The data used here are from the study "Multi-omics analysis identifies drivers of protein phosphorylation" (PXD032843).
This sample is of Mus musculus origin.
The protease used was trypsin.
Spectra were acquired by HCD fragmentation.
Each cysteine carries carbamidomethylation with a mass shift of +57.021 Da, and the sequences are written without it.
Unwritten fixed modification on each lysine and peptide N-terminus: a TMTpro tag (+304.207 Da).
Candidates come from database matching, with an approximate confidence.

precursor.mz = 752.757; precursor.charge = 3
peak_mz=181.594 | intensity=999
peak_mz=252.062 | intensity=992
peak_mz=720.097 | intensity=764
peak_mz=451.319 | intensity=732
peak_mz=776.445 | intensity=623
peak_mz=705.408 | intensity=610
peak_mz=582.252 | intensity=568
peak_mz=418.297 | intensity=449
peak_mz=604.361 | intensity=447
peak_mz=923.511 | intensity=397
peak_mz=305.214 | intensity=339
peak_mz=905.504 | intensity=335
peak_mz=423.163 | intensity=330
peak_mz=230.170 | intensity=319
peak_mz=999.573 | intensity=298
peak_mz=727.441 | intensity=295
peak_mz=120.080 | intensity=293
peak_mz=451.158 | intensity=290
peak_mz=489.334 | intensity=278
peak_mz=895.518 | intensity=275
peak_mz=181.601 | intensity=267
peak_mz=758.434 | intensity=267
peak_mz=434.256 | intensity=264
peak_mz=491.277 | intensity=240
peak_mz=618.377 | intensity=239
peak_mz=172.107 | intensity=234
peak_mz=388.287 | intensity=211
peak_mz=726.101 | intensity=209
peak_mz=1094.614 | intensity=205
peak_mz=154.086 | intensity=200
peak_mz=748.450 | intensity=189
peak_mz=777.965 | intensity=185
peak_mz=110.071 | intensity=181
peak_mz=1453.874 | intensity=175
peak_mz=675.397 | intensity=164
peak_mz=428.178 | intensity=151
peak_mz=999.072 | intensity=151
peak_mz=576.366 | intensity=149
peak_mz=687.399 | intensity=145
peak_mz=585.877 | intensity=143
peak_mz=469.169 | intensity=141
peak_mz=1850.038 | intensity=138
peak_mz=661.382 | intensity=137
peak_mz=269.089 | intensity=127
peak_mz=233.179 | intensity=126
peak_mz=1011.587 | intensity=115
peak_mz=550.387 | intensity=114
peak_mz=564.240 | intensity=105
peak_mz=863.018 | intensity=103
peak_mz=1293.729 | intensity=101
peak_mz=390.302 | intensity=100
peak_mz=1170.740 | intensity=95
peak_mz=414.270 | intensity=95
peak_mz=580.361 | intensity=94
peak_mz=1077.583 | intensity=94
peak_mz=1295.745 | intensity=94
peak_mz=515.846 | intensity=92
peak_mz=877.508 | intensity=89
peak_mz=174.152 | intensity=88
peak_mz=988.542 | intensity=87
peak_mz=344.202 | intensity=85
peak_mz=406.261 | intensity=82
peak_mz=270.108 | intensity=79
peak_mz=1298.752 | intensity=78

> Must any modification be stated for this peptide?
Yes, phosphorylation on S8.

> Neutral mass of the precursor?
Taking the proton mass 1.00728 off the m/z and then multiplying by 3 gives 2255.249 Da.

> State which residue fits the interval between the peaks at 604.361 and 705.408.
The residue mass of threonine (T) is 101.048, which matches the gap of 101.047.

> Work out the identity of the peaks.
120.080: imm. F
305.214: intact tag
406.261: a1
434.256: b1
451.319: y1
491.277: b2
515.846: y3²⁺
576.366: a3
585.877: y5-H3PO4²⁺
604.361: b3
687.399: b4-H2O
705.408: b4
720.097: parent-H3PO4³⁺
727.441: y7-H3PO4²⁺
777.965: y8-H3PO4²⁺
863.018: y10-H3PO4²⁺
988.542: b6
1170.740: y5-H3PO4
1453.874: y7-H3PO4

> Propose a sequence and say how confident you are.
EGITPWAS(ph)FKK
How sure: 99%

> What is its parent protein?
A-kinase anchor protein 12 (Akap12, Q9WTQ5), residues 591 to 601.

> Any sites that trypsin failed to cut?
Count: 1. Location: after K10.

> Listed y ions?
y1 and y3.

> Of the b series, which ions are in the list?
b1, b2, b3, b4 and b6.